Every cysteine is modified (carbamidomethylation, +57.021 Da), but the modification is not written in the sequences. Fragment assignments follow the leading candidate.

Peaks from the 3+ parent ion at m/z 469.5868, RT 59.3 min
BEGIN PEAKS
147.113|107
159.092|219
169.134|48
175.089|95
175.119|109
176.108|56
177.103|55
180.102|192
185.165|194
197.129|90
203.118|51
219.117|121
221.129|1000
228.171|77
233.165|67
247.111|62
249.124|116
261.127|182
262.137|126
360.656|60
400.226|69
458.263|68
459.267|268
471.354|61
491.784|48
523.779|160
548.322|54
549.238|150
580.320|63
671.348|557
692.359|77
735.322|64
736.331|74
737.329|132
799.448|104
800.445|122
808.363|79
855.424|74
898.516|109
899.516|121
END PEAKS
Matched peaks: 175.119 (y1+) | 219.117 (internal-M(+15.99)V-CO) | 221.129 (a2+) | 228.171 (internal-VK) | 247.111 (internal-M(+15.99)V) | 249.124 (b2+) | 261.127 (internal-IM(+15.99)) | 400.226 (y7++) | 459.267 (y4+) | 671.348 (y6+) | 799.448 (y7+) | 898.516 (y8+) | 899.516 (y8+ M+1)
Best hit: TFIM(+15.99)VKPDGVQR (confident)
Modifications: oxidation on M4 | Formula: C62H103N17O18S | Monoisotopic mass: 1405.7388 Da | Precursor error: -0.1 ppm | Explained intensity: 53% | Cleavages seen: 6 of 11 | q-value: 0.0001 | From protein: Nucleoside diphosphate kinase (100101186, Q1HPI5) | Position in protein: 9-20 | Precursor neutral mass: 1405.739 Da | Order not fixed by the main ion series: T1-F2, I3-M4, P7-D8, G9-Q11

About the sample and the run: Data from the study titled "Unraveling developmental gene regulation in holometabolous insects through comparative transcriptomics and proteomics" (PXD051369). Species of origin: Bombyx mori. The sample: material: whole animal; time: egg, freshly laid (white); stage: egg. Peptides were produced with trypsin as the protease. The mass spectrometer used was Orbitrap Exploris 480, with HCD as the fragmentation method.